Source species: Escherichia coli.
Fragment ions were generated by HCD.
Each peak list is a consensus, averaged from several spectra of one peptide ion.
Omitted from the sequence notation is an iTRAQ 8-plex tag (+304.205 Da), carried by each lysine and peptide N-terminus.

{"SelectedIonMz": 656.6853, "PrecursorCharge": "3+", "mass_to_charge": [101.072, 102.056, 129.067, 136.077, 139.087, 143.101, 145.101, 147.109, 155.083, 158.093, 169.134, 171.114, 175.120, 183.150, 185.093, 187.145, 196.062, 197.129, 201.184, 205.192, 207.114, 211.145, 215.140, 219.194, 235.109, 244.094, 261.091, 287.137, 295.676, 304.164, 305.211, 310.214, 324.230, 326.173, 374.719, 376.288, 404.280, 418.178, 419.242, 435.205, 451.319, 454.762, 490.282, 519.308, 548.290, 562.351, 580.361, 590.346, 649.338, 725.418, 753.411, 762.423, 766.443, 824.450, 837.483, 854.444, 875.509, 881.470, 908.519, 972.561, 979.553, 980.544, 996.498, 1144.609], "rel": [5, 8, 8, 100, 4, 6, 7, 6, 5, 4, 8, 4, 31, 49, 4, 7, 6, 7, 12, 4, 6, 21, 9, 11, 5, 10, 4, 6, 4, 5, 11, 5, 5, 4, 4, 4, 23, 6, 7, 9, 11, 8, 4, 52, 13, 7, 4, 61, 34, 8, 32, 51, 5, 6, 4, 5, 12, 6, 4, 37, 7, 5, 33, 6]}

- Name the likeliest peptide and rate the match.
  VDAYAGDPILTLMER
How sure: 99%

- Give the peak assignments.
  y1 +R = 175.120; y2 +E = 304.164; y3 +M = 435.205; y4 +L = 548.290; y5 +T = 649.338; y6 +L = 762.423; y7 +I = 875.509; y8 +P = 972.561; y10 +GD = 1144.609; b1 +V = 404.280; b2 +D = 519.308; b3 +A = 590.346; b4 +Y = 753.411; b5 +A = 824.450; b6 +G = 881.470; b7 +D = 996.498; y1-NH3 = 158.093; y2-NH3 = 287.137; y3-NH3 = 418.178; a1 = 376.288; a3 = 562.351; a4 = 725.418; internal AG-CO = 101.072; internal AG = 129.067; internal PI-CO = 183.150; internal LT-CO = 187.145; internal LT-H2O = 197.129; internal AY-CO = 207.114; internal PI = 211.145; internal LT = 215.140; internal AY = 235.109; internal AGD = 244.094; internal ME = 261.091; internal PIL = 324.230; internal DPI = 326.173; immonium E = 102.056; immonium Y = 136.077; tag ion = 305.211

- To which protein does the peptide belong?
  Aromatic-amino-acid aminotransferase (tyrB, P04693), residues 5 to 19.